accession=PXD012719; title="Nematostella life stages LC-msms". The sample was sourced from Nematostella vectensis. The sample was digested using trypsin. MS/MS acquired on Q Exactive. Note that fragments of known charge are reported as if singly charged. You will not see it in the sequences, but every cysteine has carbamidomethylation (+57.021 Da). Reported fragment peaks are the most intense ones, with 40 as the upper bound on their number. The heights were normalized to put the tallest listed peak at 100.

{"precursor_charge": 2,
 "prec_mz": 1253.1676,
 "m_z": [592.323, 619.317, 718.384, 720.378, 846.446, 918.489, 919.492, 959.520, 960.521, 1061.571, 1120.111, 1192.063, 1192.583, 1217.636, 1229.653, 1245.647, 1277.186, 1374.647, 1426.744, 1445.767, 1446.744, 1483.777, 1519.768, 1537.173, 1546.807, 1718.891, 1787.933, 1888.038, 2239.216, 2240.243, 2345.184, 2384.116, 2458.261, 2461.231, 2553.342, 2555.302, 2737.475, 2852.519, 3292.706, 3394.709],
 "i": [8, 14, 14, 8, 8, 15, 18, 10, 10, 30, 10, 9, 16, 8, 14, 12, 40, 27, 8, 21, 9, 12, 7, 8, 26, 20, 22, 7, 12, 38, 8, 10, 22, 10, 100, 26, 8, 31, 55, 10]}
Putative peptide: HEPVGVVGAITPWN[Deamidated]FPLLMEGLK 0.30
Ion assignments: b6 619.317, b7 718.384, b9 846.446, b10 959.520, b10 isotope 960.521, y21++ 1120.111, y12 1445.767, y13 1546.807, y16 1787.933, y21 2239.216